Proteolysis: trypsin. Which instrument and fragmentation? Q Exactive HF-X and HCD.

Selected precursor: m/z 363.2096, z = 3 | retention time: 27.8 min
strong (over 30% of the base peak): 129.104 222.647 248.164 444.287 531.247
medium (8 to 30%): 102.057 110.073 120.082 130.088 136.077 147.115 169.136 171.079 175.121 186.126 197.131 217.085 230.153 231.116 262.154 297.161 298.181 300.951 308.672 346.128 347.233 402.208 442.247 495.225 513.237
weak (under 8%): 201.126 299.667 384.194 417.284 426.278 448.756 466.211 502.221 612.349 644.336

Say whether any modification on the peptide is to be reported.
No, none to report.

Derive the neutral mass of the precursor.
1086.607 Da; that is (m/z − 1.00728) times 3.

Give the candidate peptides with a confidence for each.
GKSEELPVTK
Match probability: 0.99
Not ruled out: none close

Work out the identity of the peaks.
444.29 y4+; 222.65 y4++; 248.16 y2+; 531.25 b5+; 129.10 y1-H2O+; 197.13 int(PV); 169.14 int(PV-CO); 147.12 y1+; 347.23 y3+; 513.24 b5-H2O+; 298.18 int(PVT); 186.13 b2+; 230.15 y2-H2O+; 346.13 int(SEE); 217.09 int(SE); 130.09 y1-NH3+; 102.06 imm(E); 644.34 b6+; 384.19 b4-H2O+; 426.28 y4-H2O+; 201.13 int(VT)

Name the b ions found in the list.
b2, b5 and b6.

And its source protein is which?
30S ribosomal protein S20 (KII88_08495, A0AB35G1C5, Leuconostoc gelidum), residues 38 to 47.

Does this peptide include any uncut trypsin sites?
Number missed: 1, directly after K2.

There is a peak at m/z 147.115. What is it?
Peak m/z 147.115 -> y1+: the last residue (K), charge 1+.